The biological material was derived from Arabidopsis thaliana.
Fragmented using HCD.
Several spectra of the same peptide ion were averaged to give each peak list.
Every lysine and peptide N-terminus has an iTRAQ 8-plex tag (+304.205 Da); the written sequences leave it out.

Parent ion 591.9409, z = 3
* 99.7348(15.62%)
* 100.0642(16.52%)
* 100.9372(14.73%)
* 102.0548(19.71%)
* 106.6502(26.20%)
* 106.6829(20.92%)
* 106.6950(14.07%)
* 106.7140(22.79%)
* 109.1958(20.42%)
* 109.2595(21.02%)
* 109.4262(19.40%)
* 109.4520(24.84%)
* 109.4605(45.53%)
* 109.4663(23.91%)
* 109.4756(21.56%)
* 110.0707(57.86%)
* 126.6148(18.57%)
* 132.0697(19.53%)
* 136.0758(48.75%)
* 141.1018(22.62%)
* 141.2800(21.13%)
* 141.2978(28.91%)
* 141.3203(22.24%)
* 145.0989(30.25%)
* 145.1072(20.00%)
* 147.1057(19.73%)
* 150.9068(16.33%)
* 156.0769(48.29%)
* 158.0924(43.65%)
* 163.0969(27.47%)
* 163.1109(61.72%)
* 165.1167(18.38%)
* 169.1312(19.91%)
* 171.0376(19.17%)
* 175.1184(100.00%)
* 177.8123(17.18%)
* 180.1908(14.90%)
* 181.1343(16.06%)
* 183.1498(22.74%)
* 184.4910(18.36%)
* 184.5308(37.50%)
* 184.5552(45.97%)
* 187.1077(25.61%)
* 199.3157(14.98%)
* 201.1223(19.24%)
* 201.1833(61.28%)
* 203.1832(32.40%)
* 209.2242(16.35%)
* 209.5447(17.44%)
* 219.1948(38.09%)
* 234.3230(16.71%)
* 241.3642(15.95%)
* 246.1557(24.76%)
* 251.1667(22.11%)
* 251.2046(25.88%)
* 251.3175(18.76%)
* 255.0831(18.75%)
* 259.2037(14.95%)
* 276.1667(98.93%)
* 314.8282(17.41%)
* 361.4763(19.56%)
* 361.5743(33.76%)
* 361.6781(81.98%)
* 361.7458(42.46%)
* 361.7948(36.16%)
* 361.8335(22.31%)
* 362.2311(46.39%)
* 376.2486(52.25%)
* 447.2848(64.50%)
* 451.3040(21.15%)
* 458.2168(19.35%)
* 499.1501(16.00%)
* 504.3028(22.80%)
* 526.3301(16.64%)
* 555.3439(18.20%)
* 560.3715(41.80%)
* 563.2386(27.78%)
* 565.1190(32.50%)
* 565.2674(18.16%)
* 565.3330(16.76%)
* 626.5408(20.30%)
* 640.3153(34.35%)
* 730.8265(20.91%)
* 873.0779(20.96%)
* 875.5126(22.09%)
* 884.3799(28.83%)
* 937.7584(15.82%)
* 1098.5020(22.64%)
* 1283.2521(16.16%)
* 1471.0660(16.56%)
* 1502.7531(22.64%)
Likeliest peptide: GYDEDVDLGDDTR (near certain, 99%)
Elemental formula: C66[13C]7H112N19[15N]O31
Share of listed intensity explained: 18%
Cleavages seen: 7 of 12
Source protein: Alanine--tRNA ligase, chloroplastic/mitochondrial (EMB86, Q9FFC7)
Protein's organism: Arabidopsis thaliana
Order not fixed by the main ion series: Y2-D3, E4-D5, V6-D7, G9-D11
Labelled peaks: 102.0548 is imm E, 136.0758 is imm Y, 158.0924 is y1-NH3, 175.1184 is y1, 276.1667 is y2, 362.2311 is b1, 563.2386 is y5, 640.3153 is b3, 884.3799 is b5, 1098.5020 is b7